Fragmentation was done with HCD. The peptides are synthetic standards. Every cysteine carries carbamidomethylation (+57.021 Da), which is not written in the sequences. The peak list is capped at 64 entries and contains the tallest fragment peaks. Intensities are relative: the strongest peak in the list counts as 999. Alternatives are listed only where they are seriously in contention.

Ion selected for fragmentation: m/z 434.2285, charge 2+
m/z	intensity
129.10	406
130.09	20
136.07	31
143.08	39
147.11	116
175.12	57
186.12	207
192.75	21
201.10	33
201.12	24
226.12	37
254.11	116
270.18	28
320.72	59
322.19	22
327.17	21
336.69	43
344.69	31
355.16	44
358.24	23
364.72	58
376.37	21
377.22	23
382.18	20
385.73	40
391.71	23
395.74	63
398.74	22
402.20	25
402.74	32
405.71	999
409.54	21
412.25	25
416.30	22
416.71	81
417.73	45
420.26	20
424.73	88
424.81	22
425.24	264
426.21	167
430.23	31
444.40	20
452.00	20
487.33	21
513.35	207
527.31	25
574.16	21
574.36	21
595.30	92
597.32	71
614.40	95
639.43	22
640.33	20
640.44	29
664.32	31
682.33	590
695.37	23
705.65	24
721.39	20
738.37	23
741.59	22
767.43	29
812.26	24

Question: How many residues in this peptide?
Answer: Residue count: 7.

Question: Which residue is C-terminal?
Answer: R = arginine.

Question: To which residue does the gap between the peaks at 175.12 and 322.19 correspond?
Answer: Between the peaks lies a gap of 147.07, matching phenylalanine (F), for which the residue mass is 147.07.

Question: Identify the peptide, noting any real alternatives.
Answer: GKSCLFR
Match probability: 85%

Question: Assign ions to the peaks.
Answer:
m/z 175.12: y1+
m/z 186.12: b2+
m/z 322.19: y2+
m/z 595.30: y4+
m/z 664.32: y5-H2O+
m/z 682.33: y5+